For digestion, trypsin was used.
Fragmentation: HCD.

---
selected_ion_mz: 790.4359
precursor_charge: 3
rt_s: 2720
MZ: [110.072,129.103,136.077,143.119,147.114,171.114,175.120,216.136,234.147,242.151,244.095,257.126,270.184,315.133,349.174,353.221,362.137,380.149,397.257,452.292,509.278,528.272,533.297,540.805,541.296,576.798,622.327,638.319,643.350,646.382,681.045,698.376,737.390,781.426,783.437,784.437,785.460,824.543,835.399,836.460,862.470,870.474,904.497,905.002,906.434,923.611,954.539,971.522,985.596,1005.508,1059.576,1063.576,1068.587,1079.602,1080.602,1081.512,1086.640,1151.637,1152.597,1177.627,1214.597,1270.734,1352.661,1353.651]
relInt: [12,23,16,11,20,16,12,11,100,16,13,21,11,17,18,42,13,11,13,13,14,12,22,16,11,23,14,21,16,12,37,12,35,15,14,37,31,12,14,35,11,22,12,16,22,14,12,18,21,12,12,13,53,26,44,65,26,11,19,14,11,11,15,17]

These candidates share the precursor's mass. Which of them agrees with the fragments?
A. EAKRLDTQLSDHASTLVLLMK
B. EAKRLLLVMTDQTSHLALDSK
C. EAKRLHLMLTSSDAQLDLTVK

(B)
b and y ion matches: 1 for A, 13 for B and 1 for C.

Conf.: secure, 99%
Fragment ions:
147.114,y1
234.147,y2
349.174,y3
533.297,y5
646.382,y6
783.437,y7
870.474,y8
971.522,y9
681.045,y18(3+)
824.543,b7
923.611,b8
1270.734,b11
862.470,b15(2+)
1068.587,b19(2+)
129.103,y1-H2O
216.136,y2-H2O
1059.576,b19-H2O(2+)
784.437,p-H2O(3+)
110.072,immonium H